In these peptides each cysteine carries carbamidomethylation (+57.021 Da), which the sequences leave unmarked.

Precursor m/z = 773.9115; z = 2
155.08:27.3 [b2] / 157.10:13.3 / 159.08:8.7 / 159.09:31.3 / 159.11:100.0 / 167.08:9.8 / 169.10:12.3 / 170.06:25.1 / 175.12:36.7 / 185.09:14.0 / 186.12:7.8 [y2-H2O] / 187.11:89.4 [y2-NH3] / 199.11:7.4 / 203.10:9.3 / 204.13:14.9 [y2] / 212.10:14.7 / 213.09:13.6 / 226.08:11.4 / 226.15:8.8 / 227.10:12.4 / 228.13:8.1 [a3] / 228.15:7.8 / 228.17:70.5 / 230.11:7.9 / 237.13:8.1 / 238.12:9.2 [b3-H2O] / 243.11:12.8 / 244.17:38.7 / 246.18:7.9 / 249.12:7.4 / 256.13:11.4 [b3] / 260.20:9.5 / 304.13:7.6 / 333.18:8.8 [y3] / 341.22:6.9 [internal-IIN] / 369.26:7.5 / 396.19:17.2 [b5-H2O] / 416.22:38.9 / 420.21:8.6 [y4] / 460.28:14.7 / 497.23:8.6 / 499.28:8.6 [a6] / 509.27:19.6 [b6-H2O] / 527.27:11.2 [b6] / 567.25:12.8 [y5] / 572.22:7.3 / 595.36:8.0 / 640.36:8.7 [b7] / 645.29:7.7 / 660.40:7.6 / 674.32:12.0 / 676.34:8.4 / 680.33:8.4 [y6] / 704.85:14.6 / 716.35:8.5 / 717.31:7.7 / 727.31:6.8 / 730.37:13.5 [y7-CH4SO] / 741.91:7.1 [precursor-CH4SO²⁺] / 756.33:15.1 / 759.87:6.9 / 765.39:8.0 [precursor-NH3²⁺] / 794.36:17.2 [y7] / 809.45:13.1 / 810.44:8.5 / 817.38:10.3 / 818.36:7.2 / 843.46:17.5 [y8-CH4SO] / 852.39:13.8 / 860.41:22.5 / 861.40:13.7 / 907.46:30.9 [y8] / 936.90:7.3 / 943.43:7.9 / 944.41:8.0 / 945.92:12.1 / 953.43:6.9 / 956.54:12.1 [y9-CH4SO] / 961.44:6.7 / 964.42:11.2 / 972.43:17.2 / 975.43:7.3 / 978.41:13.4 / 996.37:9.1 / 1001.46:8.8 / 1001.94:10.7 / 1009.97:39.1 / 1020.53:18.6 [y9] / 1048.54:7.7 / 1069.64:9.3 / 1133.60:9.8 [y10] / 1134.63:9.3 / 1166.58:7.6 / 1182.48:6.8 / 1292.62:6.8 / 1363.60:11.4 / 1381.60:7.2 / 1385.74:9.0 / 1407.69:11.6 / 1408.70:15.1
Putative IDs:
#1 PGTGTLIINIM(ox)SEGK | 99%
Mods: oxidation on M11 | Calculated mass: 1545.8072 Da | Cleavages seen: 11 of 14 | Taxon: Homo sapiens | Precursor neutral mass: 1545.808 Da | Residues the ladder does not order: P1-G2, G4-T5, G14-K15

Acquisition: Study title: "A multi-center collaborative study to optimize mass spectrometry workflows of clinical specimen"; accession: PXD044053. Source species: Homo sapiens. The proteins underwent trypsin digestion. Acquired with HCD fragmentation.